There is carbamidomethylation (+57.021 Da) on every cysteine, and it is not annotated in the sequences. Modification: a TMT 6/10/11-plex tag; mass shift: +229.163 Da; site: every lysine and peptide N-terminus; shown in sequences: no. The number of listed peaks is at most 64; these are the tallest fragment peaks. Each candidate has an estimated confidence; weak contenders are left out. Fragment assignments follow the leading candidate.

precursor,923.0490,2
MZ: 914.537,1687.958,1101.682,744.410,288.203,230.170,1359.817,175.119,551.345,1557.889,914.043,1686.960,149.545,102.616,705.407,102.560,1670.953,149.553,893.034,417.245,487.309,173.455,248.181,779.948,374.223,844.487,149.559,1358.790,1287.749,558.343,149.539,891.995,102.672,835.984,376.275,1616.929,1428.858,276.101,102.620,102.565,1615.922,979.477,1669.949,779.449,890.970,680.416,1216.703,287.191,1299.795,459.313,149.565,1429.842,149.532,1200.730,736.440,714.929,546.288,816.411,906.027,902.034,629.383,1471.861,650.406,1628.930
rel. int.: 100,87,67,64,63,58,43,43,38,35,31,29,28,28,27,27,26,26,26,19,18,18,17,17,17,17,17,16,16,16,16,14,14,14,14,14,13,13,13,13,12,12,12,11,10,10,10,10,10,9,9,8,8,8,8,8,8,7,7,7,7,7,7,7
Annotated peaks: 175.12 y1 +R | 288.20 y2 +I | 417.25 y3 +E | 546.29 y4 +E | 1216.70 y8 | 1287.75 y9 +A | 1358.79 y10 +A | 1471.86 y11 +L | 736.44 y11^2 | 779.95 y12^2 +S | 287.19 b1 +G | 374.22 b2 +S | 487.31 b3 +L | 558.34 b4 +A | 629.38 b5 +A | 744.41 b6 +D | 1101.68 b7 +K | 551.35 b7^2 | 1200.73 b8 +V | 1299.80 b9 +V | 650.41 b9^2 | 1428.86 b10 +E | 714.93 b10^2 | 1557.89 b11 +E | 779.45 b11^2 | 1670.95 b12 +I | 835.98 b12^2 | 459.31 a3 | 914.04 p-18^2 | 914.54 p-17^2 | 230.17 intact tag
First choice: GSLAADKVVEEIR
Match confidence: very strong
Could also be: none in contention
Modified residues: only the fixed ones
Monoisotopic mass: 1844.0773 Da
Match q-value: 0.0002
Species: Homo sapiens

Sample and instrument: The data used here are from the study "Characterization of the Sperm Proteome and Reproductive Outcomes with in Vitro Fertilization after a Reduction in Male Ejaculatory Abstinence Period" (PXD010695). The sample is from Homo sapiens. Experimental condition: material: sperm from semen; clinical group: normal. The peptides come from proteins digested with trypsin. How were the spectra acquired? On Orbitrap Fusion, using HCD.